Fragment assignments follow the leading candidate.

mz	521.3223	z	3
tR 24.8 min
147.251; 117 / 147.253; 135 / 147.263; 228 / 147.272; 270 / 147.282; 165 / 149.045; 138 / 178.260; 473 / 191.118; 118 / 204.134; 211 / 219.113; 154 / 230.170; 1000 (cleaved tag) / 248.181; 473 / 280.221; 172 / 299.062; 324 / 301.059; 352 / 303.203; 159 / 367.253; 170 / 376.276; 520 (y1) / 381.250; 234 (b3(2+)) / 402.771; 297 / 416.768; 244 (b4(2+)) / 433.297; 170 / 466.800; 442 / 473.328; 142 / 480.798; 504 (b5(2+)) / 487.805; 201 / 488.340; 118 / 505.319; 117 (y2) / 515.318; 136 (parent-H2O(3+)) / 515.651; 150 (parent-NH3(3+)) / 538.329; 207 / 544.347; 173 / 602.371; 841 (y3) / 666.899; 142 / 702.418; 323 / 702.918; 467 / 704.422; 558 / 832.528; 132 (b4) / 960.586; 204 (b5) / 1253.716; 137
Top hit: [+229.1629]-K[+229.1629]SSAQPEK[+229.1629] [almost certain]
PTMs: a TMT 6/10/11-plex tag on the N-terminus, a TMT 6/10/11-plex tag on K1 and a TMT 6/10/11-plex tag on K8
Calculated monoisotopic mass: 1560.9444 Da
Error: +0.4 ppm
Share of listed intensity explained: 37%
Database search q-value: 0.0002
Species: Cricetulus griseus
Order not fixed by the main ion series: K1-S3

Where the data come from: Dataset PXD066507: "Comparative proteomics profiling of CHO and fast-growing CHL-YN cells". Sampled organism(s): Cricetulus griseus. Recorded for this sample: tmt channels: CHO-K1-IgG cells, CHL-YN-IgG cells, lung tissue (triplicates); fraction: 12. Digested with trypsin. Acquisition details: instrument Orbitrap Fusion Lumos, fragmentation HCD.